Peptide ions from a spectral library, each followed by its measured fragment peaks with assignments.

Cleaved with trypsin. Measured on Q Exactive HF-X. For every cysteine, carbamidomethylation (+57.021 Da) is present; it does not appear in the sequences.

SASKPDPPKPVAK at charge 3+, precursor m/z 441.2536
101.072 4
102.105 3
110.072 14
126.055 4
129.103 100 [y1-H2O]
130.076 3
130.087 25 [y1-NH3]
131.082 46 [a2]
141.702 3
147.113 22 [y1]
159.077 22 [b2]
168.710 3
169.134 8 [internal PV-CO]
175.119 9
175.144 15
178.615 3
191.412 3
195.114 4 [internal PP]
197.129 6 [internal PV]
198.124 14 [internal SK-H2O]
200.139 6 [y2-H2O]
213.087 11 [internal PD]
216.135 38 [internal SK]
218.150 15 [y2]
226.156 6 [internal KP]
258.145 4
268.166 5 [internal PVA]
295.178 4
303.439 4
320.213 13 [y6++]
323.208 14 [internal PPK]
338.616 5
341.181 4 [internal KPD]
343.133 4
356.193 5 [b4-H2O]
359.735 9
368.740 91 [y7++]
373.534 3
383.216 6
393.025 4
396.260 5 [y4-H2O]
414.272 31 [y4]
424.188 4
428.215 12 [internal SKPD]
474.779 14 [y9++]
515.529 4
519.331 5 [internal PPKPV]
538.825 4 [y10++]
568.275 5 [b6-H2O]
572.763 4
586.284 45 [b6]
590.366 10 [internal PPKPVA]
608.378 7
639.420 36 [y6]
669.150 3
669.643 4
705.967 4
732.989 4
736.476 24 [y7]
948.551 5 [y9]
Confidence: 99%